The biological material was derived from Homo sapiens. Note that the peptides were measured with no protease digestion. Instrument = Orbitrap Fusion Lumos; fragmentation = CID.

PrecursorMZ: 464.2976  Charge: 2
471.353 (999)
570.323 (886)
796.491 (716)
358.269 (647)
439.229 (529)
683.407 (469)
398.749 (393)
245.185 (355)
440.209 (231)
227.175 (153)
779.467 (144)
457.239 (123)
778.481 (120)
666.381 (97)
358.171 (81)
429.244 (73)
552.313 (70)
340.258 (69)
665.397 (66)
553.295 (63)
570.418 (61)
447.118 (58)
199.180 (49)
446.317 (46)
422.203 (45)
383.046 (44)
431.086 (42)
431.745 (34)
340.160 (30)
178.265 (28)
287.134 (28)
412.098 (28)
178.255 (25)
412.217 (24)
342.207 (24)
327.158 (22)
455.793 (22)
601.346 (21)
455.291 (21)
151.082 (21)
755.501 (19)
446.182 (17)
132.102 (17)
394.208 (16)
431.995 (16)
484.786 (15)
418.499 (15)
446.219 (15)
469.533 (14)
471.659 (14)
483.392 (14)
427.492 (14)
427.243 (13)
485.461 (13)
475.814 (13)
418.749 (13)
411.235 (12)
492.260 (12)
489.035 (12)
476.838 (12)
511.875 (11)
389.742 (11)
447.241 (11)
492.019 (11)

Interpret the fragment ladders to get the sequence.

A neutral mass of 926.581 Da follows from the precursor at m/z 464.2976 with charge 2+.

Series: y; read from: C-terminus; start: water plus a proton (19.018):
y1 132.102: +113.084 = L/I
y2 245.185: +113.083 = L/I
y3 358.269: +113.084 = L/I
y4 471.353: +113.084 = L/I
y5 570.418: +99.065 = V
y7 755.501: +185.083 = possibly A + N, or G + Q
Between the last y ion and the whole peptide (MH+): 172.09 = possibly A + T

b ladder, starting at 1.007 for a proton, read from the N-terminus:
b ion 287.134: +286.127 = a gap (residues unknown)
b ion 358.171: +71.037 = A
b ion 457.239: +99.068 = V
b ion 570.323: +113.084 = L/I
b ion 683.407: +113.084 = L/I
b ion 796.491: +113.084 = L/I
MH+ less water exceeds the last b ion by 113.09, corresponding to L/I

The complement of y 755.501 lies 114.04 from b 287.134: N

These steps get as far as <gap 172.09>NAVLLLL, leaving the gaps open. Read L as L or I.

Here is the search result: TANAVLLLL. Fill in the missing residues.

- TA: calculated 172.085, observed 172.09
Total: 926.580 Da calculated, 926.581 Da from the precursor.

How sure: confident, 99%
Matched peaks: 132.102 = y1+ +L, 245.185 = y2+ +L, 358.269 = y3+ +L, 471.353 = y4+ +L, 570.418 = y5+ +V, 755.501 = y7+ +NA, 287.134 = b3+ +TAN, 358.171 = b4+ +A, 457.239 = b5+ +V, 570.323 = b6+ +L, 683.407 = b7+ +L, 796.491 = b8+ +L, 227.175 = y2-H2O+, 340.258 = y3-H2O+, 340.160 = b4-H2O+, 439.229 = b5-H2O+, 440.209 = b5-NH3+, 552.313 = b6-H2O+, 553.295 = b6-NH3+, 665.397 = b7-H2O+, 666.381 = b7-NH3+, 778.481 = b8-H2O+, 779.467 = b8-NH3+, 429.244 = a5+, 455.291 = prec-H2O++, 455.793 = prec-H2O++ 13C